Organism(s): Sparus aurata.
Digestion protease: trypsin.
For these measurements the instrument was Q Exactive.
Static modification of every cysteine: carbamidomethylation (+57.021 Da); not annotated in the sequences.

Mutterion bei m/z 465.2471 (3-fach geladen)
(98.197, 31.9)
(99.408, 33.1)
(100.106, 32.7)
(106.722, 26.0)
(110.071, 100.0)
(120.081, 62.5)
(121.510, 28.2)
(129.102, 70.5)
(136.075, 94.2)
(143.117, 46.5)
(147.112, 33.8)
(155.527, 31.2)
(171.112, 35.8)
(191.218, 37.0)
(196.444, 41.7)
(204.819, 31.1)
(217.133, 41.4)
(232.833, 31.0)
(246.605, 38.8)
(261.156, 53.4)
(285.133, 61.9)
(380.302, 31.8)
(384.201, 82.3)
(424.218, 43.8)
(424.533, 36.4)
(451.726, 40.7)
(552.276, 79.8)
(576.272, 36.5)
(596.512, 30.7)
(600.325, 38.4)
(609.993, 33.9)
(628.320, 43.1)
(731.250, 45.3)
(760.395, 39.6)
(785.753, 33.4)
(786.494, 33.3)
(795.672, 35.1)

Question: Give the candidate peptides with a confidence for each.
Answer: {"VFHPFITGAYNK": "near certain"}

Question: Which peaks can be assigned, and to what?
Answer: Imm-H (110.071), Imm-F (120.081), y1-H2O+ (129.102), Imm-Y (136.075), y1+ (147.112), y2+ (261.156), b3+ (384.201), y3+ (424.218), y5+ (552.276), a5+ (600.325), b5+ (628.320)

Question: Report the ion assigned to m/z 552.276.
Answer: Identity of m/z 552.276: y5+ - the last 5 residues (GAYNK), charge 1+.